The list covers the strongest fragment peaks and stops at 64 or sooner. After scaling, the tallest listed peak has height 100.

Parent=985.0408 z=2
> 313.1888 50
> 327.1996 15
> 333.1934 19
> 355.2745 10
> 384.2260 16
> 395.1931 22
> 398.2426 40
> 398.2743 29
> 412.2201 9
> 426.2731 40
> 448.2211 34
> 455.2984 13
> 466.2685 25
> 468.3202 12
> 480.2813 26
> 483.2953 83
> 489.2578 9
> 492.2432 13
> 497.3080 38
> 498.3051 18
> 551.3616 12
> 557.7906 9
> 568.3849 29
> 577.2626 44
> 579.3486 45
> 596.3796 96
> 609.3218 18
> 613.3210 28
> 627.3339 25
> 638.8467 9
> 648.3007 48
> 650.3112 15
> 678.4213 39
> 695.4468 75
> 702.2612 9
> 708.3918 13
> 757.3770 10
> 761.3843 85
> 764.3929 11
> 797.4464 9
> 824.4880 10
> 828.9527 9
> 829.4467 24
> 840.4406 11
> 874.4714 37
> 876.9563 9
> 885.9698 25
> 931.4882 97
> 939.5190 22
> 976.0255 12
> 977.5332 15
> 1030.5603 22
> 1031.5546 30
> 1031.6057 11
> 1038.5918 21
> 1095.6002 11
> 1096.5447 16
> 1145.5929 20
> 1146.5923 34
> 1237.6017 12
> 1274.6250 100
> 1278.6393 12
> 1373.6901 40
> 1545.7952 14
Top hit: VVNLGLVEDVGILAEDWK (0.99)
Mods: none | Formula: C90H145N21O28 | Error: +5.2 ppm | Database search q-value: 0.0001 | Source protein: Uncharacterized protein (EDS130_LOCUS24798, A0A814VNU8) | Stretches of unproven order: W17-K18
Peak identities: b3 (313.1888); y2 (333.1934); internal-VNLG (384.2260); internal-NLGL (398.2426); a4 (398.2743); b4 (426.2731); y3 (448.2211); a5 (455.2984); b5-NH3 (466.2685); b5 (483.2953); a6 (568.3849); y4 (577.2626); b6-NH3 (579.3486); b6 (596.3796); y5 (648.3007); b7-NH3 (678.4213); b7 (695.4468); y6 (761.3843); b8 (824.4880); y15 2+ (828.9527); y7 (874.4714); y16-H2O 2+ (876.9563); y16 2+ (885.9698); y8 (931.4882); b9 (939.5190); parent-H2O 2+ (976.0255); y9 (1030.5603); b10 (1038.5918); b11 (1095.6002); y10 (1145.5929); y11 (1274.6250); y12 (1373.6901)

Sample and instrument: Sample organism: Adineta vaga. Sample conditions: material: whole animal soluble protein extract. Protease for the digest: trypsin. MS instrument: timsTOF Pro.